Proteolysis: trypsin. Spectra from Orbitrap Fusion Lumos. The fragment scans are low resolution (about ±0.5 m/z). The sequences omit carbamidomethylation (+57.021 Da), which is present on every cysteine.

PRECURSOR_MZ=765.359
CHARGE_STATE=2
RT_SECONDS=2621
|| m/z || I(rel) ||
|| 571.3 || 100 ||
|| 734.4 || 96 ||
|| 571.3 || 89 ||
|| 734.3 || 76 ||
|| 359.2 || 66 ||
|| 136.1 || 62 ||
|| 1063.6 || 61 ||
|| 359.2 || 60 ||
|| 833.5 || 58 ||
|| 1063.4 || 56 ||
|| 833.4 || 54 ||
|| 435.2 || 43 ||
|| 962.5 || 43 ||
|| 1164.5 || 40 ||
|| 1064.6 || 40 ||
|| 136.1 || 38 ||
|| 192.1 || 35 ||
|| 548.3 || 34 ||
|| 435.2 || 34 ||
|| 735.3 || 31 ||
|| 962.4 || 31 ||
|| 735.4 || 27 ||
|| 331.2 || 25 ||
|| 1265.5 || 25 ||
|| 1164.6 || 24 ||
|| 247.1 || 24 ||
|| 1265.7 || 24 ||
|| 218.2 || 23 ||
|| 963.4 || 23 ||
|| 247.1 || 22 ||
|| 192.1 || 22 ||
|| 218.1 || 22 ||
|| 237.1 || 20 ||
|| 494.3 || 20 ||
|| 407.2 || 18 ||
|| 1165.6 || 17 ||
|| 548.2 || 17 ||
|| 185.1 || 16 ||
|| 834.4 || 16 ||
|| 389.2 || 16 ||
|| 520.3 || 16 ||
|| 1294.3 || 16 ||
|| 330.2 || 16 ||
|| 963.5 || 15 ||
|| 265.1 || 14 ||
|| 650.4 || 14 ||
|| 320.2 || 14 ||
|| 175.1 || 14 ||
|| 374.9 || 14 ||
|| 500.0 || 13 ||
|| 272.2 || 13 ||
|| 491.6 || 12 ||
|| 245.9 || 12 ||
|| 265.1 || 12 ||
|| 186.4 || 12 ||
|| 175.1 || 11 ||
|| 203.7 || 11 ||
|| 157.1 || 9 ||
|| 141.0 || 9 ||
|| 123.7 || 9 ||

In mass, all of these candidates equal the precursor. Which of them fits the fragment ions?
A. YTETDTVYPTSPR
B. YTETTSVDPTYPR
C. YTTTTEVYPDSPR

Option: C; peptide: YTTTTEVYPDSPR. b and y ions matched to peaks: 5 for A, 6 for B and 11 for C.

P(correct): 0.99
Fragment matches: y1-H2O (157.1); y1 (175.1); a2 (237.1); b2-H2O (247.1); b2 (265.1); y2 (272.2); y3 (359.2); y5 (571.3); y6 (734.4); y6 isotope (735.3); y7 (833.5); y7 isotope (834.4); y8 (962.5); y8 isotope (963.4); y9 (1063.6); y9 isotope (1064.6); y10 (1164.5); y11 (1265.5)